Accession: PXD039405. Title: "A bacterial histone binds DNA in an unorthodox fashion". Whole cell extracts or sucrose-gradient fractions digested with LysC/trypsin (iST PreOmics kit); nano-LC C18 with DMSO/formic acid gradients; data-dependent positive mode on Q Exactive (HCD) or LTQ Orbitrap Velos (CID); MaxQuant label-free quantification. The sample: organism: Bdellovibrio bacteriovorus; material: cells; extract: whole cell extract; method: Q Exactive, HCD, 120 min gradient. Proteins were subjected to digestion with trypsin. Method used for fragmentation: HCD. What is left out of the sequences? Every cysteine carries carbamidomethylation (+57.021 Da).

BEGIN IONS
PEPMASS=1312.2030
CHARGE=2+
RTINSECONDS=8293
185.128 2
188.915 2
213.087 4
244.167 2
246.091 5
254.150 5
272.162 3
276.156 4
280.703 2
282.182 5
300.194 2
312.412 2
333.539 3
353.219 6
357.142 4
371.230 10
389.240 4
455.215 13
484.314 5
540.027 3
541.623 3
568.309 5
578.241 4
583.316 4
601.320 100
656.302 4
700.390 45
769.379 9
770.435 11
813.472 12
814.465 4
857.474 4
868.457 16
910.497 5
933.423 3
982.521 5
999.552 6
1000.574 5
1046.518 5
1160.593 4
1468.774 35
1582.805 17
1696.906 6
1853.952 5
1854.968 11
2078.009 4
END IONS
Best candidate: ALSVLSQASALNPGSDLWIVPDLEK
Confidence: 0.99
Formula: C118H191N29O38
Precursor neutral mass: 2622.391 Da
Identified fragments: 601.32 is y5, 700.39 is y6, 1468.77 is y13, 1582.81 is y14, 455.22 is int(PDLE), 813.47 is y7, 770.44 is b8, 371.23 is b4, 353.22 is b4-H2O, 999.55 is y8, 910.50 is b10-H2O, 484.31 is b5, 1853.95 is y17, 254.15 is b3-H2O, 282.18 is int(LSV-H2O), 982.52 is y8-NH3, 213.09 is int(PD), 656.30 is int(PGSDLW), 357.14 is int(PGSD), 857.47 is b9, 276.16 is y2, 389.24 is y3, 272.16 is b3, 185.13 is b2, 300.19 is int(LSV), 244.17 is a3